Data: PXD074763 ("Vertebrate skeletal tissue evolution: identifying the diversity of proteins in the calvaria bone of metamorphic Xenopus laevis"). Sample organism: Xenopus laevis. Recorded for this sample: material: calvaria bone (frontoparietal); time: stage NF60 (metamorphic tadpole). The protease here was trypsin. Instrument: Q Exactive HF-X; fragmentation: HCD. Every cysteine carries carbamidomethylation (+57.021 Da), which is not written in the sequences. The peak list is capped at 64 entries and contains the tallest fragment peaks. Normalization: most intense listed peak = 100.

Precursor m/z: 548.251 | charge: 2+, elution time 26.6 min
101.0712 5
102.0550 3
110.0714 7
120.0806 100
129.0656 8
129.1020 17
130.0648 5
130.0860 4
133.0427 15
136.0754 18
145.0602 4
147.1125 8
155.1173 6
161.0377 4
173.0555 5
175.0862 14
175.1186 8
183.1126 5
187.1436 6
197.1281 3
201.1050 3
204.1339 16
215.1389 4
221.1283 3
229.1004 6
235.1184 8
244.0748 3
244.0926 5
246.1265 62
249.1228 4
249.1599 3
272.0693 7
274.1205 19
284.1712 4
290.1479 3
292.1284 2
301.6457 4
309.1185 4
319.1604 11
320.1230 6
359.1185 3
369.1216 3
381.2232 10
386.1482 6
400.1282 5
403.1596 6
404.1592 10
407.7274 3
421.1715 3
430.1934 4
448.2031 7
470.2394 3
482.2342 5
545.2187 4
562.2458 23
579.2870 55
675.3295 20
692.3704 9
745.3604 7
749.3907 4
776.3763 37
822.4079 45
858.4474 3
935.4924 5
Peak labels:
mz,ion
147.1125,y1
204.1339,y2
319.1604,y3
448.2031,y4
562.2458,y5
675.3295,y6
776.3763,y7
173.0555,b2
320.1230,b3
421.1715,b4
129.1020,y1-H2O
130.0860,y1-NH3
430.1934,y4-H2O
545.2187,y5-NH3
403.1596,b4-H2O
145.0602,a2
292.1284,a3
359.1185,internal NED
102.0550,imm(E)
120.0806,imm(F)
Candidates, best first:
1) DGFTLNEDGK	near certain, 99%
Mods: none
Matched intensity: 41%
Bond coverage: 8 of 9
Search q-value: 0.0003
Order not fixed by the main ion series: D1-G2